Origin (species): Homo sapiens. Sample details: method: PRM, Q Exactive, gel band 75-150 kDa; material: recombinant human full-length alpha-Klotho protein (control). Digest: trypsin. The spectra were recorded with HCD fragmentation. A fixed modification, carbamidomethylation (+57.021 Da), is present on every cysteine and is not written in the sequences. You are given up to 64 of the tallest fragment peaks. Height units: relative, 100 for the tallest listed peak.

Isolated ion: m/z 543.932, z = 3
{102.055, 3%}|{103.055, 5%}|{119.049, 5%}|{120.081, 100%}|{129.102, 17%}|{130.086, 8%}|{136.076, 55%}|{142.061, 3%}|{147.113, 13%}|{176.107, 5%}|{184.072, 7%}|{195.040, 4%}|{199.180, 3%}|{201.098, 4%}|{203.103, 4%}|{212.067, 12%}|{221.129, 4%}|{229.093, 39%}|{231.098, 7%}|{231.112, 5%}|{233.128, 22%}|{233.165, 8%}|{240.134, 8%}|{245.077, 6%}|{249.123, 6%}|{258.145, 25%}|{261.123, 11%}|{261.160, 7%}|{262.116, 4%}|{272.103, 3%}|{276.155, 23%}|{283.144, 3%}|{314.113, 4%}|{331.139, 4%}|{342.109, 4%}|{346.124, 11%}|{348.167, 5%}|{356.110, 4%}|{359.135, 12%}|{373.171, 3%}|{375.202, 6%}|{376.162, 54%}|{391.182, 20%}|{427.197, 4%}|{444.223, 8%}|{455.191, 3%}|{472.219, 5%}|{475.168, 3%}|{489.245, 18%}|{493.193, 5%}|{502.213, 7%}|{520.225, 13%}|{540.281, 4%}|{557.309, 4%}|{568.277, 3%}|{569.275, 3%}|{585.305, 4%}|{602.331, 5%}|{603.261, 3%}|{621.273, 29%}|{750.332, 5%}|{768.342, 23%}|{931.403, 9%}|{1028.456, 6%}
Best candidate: NNFLLPYFTEDEK
Assignment confidence: secure, 99%
Order not shown by the fragments: none
Assigned peaks: 102.06 (immonium E), 120.08 (immonium F), 129.10 (y_1-H2O), 130.09 (y_1-NH3), 136.08 (immonium Y), 147.11 (y_1), 201.10 (a_2), 203.10 (TE-CO internal), 212.07 (b_2-NH3), 221.13 (FT-CO internal), 229.09 (b_2), 231.10 (TE internal), 231.11 (FT-H2O internal), 233.13 (PY-CO internal), 233.17 (FL-CO internal), 245.08 (ED internal), 249.12 (FT internal), 258.15 (y_2-H2O), 261.12 (PY internal), 261.16 (FL internal), 262.12 (NF internal), 276.16 (y_2), 346.12 (TED internal), 348.17 (a_3), 359.14 (b_3-NH3), 373.17 (y_3-H2O), 375.20 (NFL internal), 376.16 (b_3), 391.18 (y_3), 472.22 (b_4-NH3), 475.17 (TEDE internal), 489.25 (b_4), 493.19 (FTED internal), 502.21 (y_4-H2O), 520.23 (y_4), 585.31 (b_5-NH3), 602.33 (b_5), 603.26 (y_5-H2O), 621.27 (y_5), 750.33 (y_6-H2O), 768.34 (y_6), 931.40 (y_7), 1028.46 (y_8)